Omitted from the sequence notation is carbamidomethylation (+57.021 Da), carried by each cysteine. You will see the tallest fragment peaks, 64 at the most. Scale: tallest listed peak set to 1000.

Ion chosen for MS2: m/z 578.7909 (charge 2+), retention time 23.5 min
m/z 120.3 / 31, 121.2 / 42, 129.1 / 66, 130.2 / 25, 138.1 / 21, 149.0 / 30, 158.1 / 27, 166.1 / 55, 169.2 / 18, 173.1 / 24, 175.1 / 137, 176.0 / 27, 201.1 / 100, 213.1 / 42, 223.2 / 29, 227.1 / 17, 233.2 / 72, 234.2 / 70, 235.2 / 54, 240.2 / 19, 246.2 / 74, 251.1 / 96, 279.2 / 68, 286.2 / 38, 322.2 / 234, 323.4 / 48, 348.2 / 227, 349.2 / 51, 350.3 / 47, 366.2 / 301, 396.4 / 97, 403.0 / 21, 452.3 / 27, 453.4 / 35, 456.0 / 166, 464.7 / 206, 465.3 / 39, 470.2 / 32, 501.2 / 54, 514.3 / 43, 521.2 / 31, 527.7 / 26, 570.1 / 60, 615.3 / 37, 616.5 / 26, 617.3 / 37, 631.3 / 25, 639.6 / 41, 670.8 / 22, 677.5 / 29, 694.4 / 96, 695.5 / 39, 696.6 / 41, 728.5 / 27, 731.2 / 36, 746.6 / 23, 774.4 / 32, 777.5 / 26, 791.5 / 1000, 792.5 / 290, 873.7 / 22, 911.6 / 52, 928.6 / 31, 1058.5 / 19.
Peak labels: [(175.1, "y1"), (322.2, "y2"), (694.4, "y5"), (791.5, "y6"), (396.4, "y6^2"), (928.6, "y7"), (464.7, "y7^2"), (366.2, "b3"), (158.1, "y1-17"), (774.4, "y6-17"), (456.0, "y7-18^2"), (348.2, "b3-18"), (201.1, "a2"), (695.5, "y5+i"), (792.5, "y6+i")]
Interpretation: DIHPDKEFR
Confidence in the match: 99%
Competing matches: none close
Mods: none
Theoretical neutral mass: 1155.5673 Da
Error: -0.0 ppm
Explained intensity: 61%
Bond coverage: 5 of 8
Source protein: Metallo-beta-lactamase family protein (MSMEG_4342, A0R0C8)
Measured neutral mass: 1155.567 Da
Order taken from the database: D1-I2, D5-E7

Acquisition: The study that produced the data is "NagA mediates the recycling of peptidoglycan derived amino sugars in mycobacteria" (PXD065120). Material from Mycolicibacterium smegmatis was analysed. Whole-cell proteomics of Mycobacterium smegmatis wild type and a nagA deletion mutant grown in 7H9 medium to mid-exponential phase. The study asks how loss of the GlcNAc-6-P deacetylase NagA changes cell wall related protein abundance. Sample details: material: whole cells; medium: Middlebrook 7H9; time: mid-exponential phase (OD600 0.8); genotype: wild type. Proteins were proteolysed with trypsin. Analysis was carried out on Orbitrap Fusion. Fragment tolerance: 0.5 m/z.